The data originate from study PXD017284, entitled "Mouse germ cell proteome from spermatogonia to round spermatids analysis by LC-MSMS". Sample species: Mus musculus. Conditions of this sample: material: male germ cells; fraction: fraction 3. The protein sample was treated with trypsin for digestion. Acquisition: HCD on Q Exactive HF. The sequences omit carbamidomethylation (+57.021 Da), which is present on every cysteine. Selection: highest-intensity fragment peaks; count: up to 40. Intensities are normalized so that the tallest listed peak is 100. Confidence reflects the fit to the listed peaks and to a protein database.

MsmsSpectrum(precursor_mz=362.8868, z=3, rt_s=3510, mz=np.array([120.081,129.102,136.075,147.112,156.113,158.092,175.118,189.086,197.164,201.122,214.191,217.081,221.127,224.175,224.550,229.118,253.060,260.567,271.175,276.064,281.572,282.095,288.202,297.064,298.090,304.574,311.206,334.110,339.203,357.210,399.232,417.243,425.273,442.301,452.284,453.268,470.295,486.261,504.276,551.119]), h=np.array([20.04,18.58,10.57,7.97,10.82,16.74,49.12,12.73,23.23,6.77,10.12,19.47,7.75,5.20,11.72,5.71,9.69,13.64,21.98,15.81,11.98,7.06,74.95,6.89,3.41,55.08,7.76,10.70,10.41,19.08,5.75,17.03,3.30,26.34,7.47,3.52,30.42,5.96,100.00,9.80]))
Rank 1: KLDLISELR, almost certain, 99%
Mods: none; Elemental formula: C48H87N13O15; Precursor mass error: -5.4 ppm; Bond coverage: 6 of 8; Organism: Mus musculus; Measured neutral mass: 1085.639 Da; Stretches of unproven order: K1-D3
Annotated peaks: 158.09 [y1-NH3+]; 175.12 [y1+]; 189.09 [internal-SE-CO]; 201.12 [internal-IS]; 214.19 [a2+]; 217.08 [internal-SE]; 224.18 [b2-H2O+]; 229.12 [internal-LD]; 271.18 [y2-NH3+]; 288.20 [y2+]; 339.20 [b3-H2O+]; 357.21 [b3+]; 399.23 [y3-H2O+]; 417.24 [y3+]; 442.30 [a4+]; 452.28 [b4-H2O+]; 453.27 [b4-NH3+]; 470.30 [b4+]; 486.26 [y4-H2O+]; 504.28 [y4+]